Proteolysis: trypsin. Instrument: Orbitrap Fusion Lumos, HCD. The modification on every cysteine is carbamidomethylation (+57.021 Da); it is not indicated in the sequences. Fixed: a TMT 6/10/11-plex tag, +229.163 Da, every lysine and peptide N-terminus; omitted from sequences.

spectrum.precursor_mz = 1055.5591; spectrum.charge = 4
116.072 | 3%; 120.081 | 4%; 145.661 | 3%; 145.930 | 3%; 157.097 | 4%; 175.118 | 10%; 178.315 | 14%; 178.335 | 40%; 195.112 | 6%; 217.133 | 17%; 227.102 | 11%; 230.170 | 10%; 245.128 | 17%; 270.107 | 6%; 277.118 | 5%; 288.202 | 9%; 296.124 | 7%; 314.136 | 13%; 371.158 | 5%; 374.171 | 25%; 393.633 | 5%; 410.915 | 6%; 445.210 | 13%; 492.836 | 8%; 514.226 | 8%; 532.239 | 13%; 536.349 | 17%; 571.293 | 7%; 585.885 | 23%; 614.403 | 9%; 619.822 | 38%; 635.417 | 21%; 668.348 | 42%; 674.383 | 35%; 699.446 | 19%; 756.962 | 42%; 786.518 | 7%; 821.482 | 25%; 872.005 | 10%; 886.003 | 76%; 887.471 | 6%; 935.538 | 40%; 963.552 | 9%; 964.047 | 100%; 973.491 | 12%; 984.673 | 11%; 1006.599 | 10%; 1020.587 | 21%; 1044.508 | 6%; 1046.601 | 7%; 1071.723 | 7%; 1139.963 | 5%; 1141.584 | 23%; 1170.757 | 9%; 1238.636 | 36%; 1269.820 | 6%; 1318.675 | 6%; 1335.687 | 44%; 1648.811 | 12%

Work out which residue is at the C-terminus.
R, arginine.

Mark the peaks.
175.12: y1+
288.20: y2+
674.38: y6+
973.49: y9+
1141.58: y11+
571.29: y11++
1238.64: y12+
619.82: y12++
1335.69: y13+
668.35: y13++
1648.81: y16+
786.52: b3+
492.84: b5++
536.35: b6++
1170.76: b7+
585.89: b7++
1269.82: b8+
635.42: b8++
699.45: b9++
756.96: b10++
821.48: b11++
886.00: b12++
935.54: b13++
964.05: b14++
1020.59: b15++
1318.68: y13-NH3+
157.10: int. VG
195.11: int. PP
217.13: int. PF-CO
227.10: int. PE
245.13: int. PF
270.11: int. PDG
277.12: int. FE
296.12: int. SPE-H2O
314.14: int. SPE
371.16: int. ASPD
374.17: int. PFE
445.21: int. PFEA
532.24: int. PFEAS
120.08: imm(F)
230.17: whole tag

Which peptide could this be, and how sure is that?
AKQVVSVVQDEEVGLPFEASPESPPPASPDGVTEIR - 99%

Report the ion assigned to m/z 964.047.
For m/z 964.047, the assignment is b14++: the first 14 residues (AKQVVSVVQDEEVG), charge 2+.

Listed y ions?
y1, y2, y6, y9, y11, y12, y13 and y16.

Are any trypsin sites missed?
The peptide has 1, after K2.